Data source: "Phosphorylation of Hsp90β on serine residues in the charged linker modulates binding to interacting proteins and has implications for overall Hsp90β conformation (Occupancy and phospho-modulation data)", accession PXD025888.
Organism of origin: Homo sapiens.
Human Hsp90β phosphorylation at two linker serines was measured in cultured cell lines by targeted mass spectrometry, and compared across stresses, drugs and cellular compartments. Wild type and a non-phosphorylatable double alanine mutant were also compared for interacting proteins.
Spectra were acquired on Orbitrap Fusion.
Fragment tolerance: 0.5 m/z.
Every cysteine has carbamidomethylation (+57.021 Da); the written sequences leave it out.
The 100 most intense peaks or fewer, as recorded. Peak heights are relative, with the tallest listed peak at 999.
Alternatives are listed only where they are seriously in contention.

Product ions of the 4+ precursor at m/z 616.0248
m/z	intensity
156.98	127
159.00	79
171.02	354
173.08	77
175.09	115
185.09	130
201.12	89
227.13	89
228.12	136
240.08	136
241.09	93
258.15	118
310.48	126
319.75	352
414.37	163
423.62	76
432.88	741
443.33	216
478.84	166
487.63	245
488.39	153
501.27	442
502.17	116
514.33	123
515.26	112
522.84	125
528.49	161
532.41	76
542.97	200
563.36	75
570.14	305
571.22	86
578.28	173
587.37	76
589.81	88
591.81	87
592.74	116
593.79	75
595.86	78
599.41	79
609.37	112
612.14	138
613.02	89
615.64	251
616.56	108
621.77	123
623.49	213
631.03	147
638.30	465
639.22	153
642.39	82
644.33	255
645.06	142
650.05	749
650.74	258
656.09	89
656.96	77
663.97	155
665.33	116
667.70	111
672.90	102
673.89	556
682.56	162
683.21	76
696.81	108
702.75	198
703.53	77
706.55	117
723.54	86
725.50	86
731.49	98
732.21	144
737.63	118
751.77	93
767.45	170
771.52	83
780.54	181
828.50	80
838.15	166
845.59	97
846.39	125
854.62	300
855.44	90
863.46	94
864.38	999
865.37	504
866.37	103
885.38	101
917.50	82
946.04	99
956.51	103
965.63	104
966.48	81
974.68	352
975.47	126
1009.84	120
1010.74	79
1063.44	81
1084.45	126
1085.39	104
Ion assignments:
185.09: y1 +R[Label:13C(6)15N(4)]
501.27: y5
638.30: y6 +H
319.75: y6++
767.45: y7 +E
864.38: y8 +P
432.88: y8++
1063.44: y10 +AQ
532.41: y10++
854.62: y15++
570.14: y15+++
171.02: b2 +GL
258.15: b3 +S
173.08: b4++ +S
587.37: b8
642.39: b13++
846.39: y8-H2O
240.08: b3-H2O
863.46: b18-H3PO4++
591.81: precursor-H3PO4++++
502.17: y5 isotope
639.22: y6 isotope
865.37: y8 isotope
Sequences that fit:
1. GLSSAGGGS[Phospho]PHR[Label:13C(6)15N(4)]EDAQPEHSASAR[Label:13C(6)15N(4)], probability 99%
Chemical formula: C82[13C]12H150N27[15N]8O40P
Theoretical neutral mass: 2460.0682 Da
Precursor mass error: +0.8 ppm
Share of listed intensity explained: 36%
Bond coverage: 12 of 23
Protein: Transcription factor IIIB 90 kDa subunit (BRF1, Q92994)
Protein positions: 545-568
Neutral mass: 2460.070 Da
Residues whose order the peaks leave open: G1-L2, A5-G8, P10-E13, A15-Q16, S20-A23